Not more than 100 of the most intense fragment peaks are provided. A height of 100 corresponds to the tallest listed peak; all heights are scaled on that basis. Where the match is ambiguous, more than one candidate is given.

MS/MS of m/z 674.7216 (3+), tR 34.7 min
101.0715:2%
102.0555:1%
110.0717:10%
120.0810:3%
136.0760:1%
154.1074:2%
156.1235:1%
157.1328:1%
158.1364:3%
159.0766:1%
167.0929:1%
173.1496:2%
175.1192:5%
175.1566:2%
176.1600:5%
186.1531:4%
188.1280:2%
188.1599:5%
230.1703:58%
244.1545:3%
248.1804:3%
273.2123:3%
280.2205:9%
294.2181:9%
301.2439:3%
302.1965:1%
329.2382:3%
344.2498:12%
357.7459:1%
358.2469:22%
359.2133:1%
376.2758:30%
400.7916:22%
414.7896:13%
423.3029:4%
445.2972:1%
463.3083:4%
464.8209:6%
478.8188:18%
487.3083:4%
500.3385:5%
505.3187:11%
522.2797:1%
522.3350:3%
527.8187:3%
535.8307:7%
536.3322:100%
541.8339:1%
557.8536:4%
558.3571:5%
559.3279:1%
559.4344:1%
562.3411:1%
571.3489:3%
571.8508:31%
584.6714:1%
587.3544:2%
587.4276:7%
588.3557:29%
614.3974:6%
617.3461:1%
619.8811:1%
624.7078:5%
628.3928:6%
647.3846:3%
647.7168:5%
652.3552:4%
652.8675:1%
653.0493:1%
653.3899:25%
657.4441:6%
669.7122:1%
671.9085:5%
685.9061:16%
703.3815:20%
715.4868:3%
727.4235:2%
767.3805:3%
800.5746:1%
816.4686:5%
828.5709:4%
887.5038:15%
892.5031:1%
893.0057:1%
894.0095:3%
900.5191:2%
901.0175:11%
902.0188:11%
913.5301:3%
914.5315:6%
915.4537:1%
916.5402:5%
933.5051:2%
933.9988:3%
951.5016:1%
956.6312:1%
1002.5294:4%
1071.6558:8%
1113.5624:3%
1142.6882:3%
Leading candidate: (tmt)-K(tmt)QIQDAIDM(ox)EK(tmt)
Confidence in the match: 99%
Mods: a TMT 6/10/11-plex tag on the N-terminus, a TMT 6/10/11-plex tag on K1, oxidation on M9 and a TMT 6/10/11-plex tag on K11
Theoretical neutral mass: 2021.1436 Da
Precursor error: -0.3 ppm
Matched intensity: 65%
Species: Mus musculus
Precursor neutral mass: 2021.143 Da
Peptide ends: one end was not made by the enzyme
Residues whose order the peaks leave open: none
Peak annotations:
| m/z | ion |
|---|---|
| 101.07 | imm Q |
| 102.06 | imm E |
| 230.17 | whole tag |
| 244.15 | y2-H2O++ |
| 294.22 | b1++ |
| 358.25 | b2++ |
| 376.28 | y1+ |
| 414.79 | b3++ |
| 478.82 | b4++ |
| 487.31 | y2-H2O+ |
| 505.32 | y2+ |
| 527.82 | b5-NH3++ |
| 536.33 | b5++ |
| 559.43 | a1+ |
| 571.85 | b6++ |
| 587.43 | b1+ |
| 588.36 | y3-CH4SO+ |
| 619.88 | b7-NH3++ |
| 628.39 | b7++ |
| 652.36 | y3+ |
| 653.39 | precursor-CH4SO+++ |
| 685.91 | b8++ |
| 703.38 | y4-CH4SO+ |
| 715.49 | b2+ |
| 767.38 | y4+ |
| 800.57 | a3+ |
| 816.47 | y5-CH4SO+ |
| 828.57 | b3+ |
| 887.50 | y6-CH4SO+ |
| 951.50 | y6+ |
| 956.63 | b4+ |
| 1002.53 | y7-CH4SO+ |
| 1071.66 | b5+ |
| 1142.69 | b6+ |

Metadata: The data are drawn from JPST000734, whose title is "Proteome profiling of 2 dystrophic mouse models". Sample from Mus musculus. Experimental condition: strain: C57BL/6 background; material: tibialis anterior muscle; health: mixed: healthy and Duchenne muscular dystrophy models; multiplexed genotypes: wild type, mdx, mdx52 (3 mice each); fraction: IEF fraction 66. Cleaved with trypsin. The fragmentation method was HCD, and the measurements were made on Q Exactive.